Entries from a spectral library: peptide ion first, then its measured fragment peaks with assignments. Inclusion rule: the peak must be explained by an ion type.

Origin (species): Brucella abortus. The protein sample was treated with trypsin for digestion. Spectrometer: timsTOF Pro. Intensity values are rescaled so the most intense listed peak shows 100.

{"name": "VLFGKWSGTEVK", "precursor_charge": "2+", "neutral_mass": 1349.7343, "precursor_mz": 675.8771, "mass": [246.180, 333.190, 467.758, 476.266, 533.283, 545.342, 569.801, 620.328, 626.340, 626.840, 666.864, 731.424, 788.390, 806.411, 818.462, 857.464, 934.495, 991.526, 1105.556, 1138.601], "I": [21, 15, 32, 21, 45, 44, 68, 77, 86, 100, 32, 21, 15, 62, 6, 16, 24, 81, 21, 6], "ion": ["y2", "FGK internal", "y8^2+", "y4", "y5", "b5", "y10^2+", "y6", "y11^2+", "y11^2+ isotope", "precursor-H2O^2+", "b6", "y7-H2O", "y7", "b7", "b8-H2O", "y8", "y9", "b10", "y10"]}
P(correct): 99%

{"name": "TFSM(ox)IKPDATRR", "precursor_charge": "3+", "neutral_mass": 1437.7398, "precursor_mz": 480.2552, "mass": [221.127, 252.157, 341.181, 368.542, 397.548, 474.581, 483.189, 503.308, 552.306, 669.360, 697.379, 698.355, 715.386, 956.571, 1190.632], "I": [27, 16, 9, 10, 24, 18, 9, 8, 16, 24, 18, 6, 47, 24, 100], "ion": ["a2", "y4^2+", "KPD internal", "y9^3+", "y10^3+", "precursor-NH3^3+", "b4", "y4", "y9^2+", "y11^2+", "y6-H2O", "y6-NH3", "y6", "y8", "y10"]}
P(correct): 99%

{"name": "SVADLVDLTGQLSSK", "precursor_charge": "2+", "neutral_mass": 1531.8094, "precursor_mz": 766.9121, "mass": [234.144, 321.178, 355.163, 373.175, 434.265, 468.242, 486.257, 567.317, 585.327, 619.340, 700.354, 720.390, 795.423, 813.439, 833.484, 948.501, 1047.568, 1346.706], "I": [8, 16, 17, 13, 8, 47, 47, 11, 11, 76, 21, 49, 15, 25, 40, 100, 42, 14], "ion": ["y2", "y3", "b4-H2O", "b4", "y4", "b5-H2O", "b5", "b6-H2O", "b6", "y6", "b7", "y7", "b8-H2O", "b8", "y8", "y9", "y10", "y13"]}
P(correct): 99%